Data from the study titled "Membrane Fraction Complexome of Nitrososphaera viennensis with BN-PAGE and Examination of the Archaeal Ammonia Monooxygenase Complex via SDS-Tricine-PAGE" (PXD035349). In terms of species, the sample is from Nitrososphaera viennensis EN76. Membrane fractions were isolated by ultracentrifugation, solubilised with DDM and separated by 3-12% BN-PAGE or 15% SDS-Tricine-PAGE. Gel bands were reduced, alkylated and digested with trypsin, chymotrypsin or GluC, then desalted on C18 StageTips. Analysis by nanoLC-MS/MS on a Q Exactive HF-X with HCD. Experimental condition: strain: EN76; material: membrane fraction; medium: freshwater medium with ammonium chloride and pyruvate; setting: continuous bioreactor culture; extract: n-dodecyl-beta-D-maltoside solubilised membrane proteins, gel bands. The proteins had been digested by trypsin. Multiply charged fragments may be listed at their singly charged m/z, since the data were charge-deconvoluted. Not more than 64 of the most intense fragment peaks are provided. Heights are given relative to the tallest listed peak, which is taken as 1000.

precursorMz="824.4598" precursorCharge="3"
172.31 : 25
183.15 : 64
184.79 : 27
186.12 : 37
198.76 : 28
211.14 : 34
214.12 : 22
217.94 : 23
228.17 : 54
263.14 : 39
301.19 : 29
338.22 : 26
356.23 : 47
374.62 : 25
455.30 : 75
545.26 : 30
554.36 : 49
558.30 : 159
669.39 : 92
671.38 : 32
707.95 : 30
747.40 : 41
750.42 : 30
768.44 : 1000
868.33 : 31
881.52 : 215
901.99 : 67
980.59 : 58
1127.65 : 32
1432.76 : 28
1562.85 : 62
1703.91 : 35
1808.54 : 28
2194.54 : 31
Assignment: VKQVVDPSKDFTFVLPIGASAPR [0.99]
Modified residues: none
Elemental formula: C114H183N29O32
Monoisotopic mass: 2470.3584 Da
Explained intensity: 76%
Protein match: Uncharacterized protein (NVIE_016740, A0A060HS03)
Residues: 1066-1088
Observed mass: 2470.358 Da
Fragment ions: 558.30 y6; 671.38 y7; 768.44 y8; 881.52 y9; 980.59 y10; 1127.65 y11; 901.99 y17(2+); 228.17 b2; 356.23 b3; 455.30 b4; 554.36 b5; 669.39 b6; 750.42 y8-H2O; 211.14 b2-NH3; 338.22 b3-H2O